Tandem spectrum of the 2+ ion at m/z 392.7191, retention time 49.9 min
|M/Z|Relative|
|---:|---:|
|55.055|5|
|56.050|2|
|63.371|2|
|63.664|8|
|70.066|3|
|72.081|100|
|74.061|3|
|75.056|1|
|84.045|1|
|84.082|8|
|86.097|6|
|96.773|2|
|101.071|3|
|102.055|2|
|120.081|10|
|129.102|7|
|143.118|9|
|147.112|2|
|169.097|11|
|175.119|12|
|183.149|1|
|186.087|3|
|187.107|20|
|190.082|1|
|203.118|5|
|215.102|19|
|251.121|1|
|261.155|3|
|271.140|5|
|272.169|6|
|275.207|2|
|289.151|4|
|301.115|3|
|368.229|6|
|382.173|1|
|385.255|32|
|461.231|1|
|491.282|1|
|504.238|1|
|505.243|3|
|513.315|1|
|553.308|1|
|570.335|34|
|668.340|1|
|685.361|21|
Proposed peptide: VDGQPLR
Match probability: 99%
PTMs: none
Chemical formula: C33H57N11O11
Calculated mass: 783.4239 Da
Precursor error: -0.3 ppm
Share of listed intensity explained: 71%
Backbone bonds with an ion: 5 of 6
Assignments:
70.066: imm(P)
72.081: imm(V)
84.045: imm(Q-17)
86.097: imm(L/I)
101.071: imm(Q)
175.119: y(1)
186.087: internal GQ
187.107: a(2)
215.102: b(2)
301.115: internal DGQ
368.229: y(3)-17
382.173: b(4)-18
385.255: y(3)
513.315: y(4)
553.308: y(5)-17
570.335: y(5)
668.340: y(6)-17
685.361: y(6)

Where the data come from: Conditions of this sample: organism: Synechococcus; treatment: cyanophage infection. Protease used: trypsin. The spectra come from Q Exactive, and fragmentation was by HCD.